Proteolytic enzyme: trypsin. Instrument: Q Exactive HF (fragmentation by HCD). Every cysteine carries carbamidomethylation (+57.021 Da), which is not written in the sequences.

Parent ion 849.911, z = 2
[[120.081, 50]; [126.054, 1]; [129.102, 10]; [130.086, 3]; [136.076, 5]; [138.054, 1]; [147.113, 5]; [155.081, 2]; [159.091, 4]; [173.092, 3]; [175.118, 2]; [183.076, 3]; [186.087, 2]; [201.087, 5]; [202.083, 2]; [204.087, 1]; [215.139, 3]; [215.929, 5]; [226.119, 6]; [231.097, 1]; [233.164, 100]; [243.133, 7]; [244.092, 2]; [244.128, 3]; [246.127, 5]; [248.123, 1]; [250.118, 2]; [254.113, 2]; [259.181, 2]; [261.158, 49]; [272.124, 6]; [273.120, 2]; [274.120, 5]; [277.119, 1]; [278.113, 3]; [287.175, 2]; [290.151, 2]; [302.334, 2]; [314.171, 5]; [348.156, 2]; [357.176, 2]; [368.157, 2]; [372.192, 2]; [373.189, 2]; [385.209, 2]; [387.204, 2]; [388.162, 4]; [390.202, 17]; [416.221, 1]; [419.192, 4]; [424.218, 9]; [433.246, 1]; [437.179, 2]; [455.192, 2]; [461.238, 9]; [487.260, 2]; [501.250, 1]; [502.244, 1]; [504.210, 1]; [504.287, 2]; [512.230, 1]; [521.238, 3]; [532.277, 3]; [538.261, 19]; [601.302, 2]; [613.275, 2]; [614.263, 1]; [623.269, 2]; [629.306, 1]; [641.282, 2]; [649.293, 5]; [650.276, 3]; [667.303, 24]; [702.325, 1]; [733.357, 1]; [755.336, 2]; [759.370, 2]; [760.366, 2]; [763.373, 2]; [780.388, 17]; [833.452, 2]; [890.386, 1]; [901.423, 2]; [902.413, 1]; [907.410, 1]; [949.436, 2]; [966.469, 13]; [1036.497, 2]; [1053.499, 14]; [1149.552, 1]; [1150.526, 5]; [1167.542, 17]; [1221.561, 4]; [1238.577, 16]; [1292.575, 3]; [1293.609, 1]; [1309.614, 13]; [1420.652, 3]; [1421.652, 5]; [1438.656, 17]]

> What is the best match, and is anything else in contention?
FIEAANSWIENYNK
Confidence: very high, 99%

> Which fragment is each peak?
m/z 233.16: a2
m/z 120.08: immonium F
m/z 261.16: b2
m/z 667.30: y5
m/z 538.26: y4
m/z 1167.54: y9
m/z 390.20: b3
m/z 780.39: y6
m/z 1438.66: b12
m/z 1238.58: y10
m/z 1053.50: y8
m/z 1309.61: y11
m/z 966.47: y7
m/z 129.10: y1-H2O
m/z 461.24: b4
m/z 424.22: y3
m/z 243.13: internal IE
m/z 272.12: internal EAA
m/z 314.17: internal IEA
m/z 147.11: y1
m/z 201.09: internal EA
m/z 274.12: internal SW
m/z 649.29: y5-H2O
m/z 136.08: immonium Y
m/z 159.09: immonium W
m/z 1221.56: y10-NH3
m/z 388.16: internal NSW
m/z 278.11: internal NY
m/z 244.13: y2-NH3
m/z 215.14: internal IE-CO
m/z 521.24: y4-NH3
m/z 173.09: internal EA-CO
m/z 650.28: y5-NH3
m/z 183.08: internal EA-H2O
m/z 1420.65: b12-H2O
m/z 130.09: y1-NH3
m/z 532.28: b5
m/z 949.44: y7-NH3
m/z 186.09: internal AN
m/z 387.20: internal SWI
m/z 385.21: internal IEAA
m/z 202.08: internal NS
m/z 901.42: b8-H2O
m/z 357.18: internal IEN
m/z 254.11: internal EAA-H2O
m/z 372.19: b3-H2O
m/z 250.12: internal NY-CO
m/z 244.09: internal EN
m/z 273.12: internal ANS
m/z 733.36: b7
m/z 433.25: a4

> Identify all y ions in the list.
y1, y3, y4, y5, y6, y7, y8, y9, y10 and y11.

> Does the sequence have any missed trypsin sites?
There are none.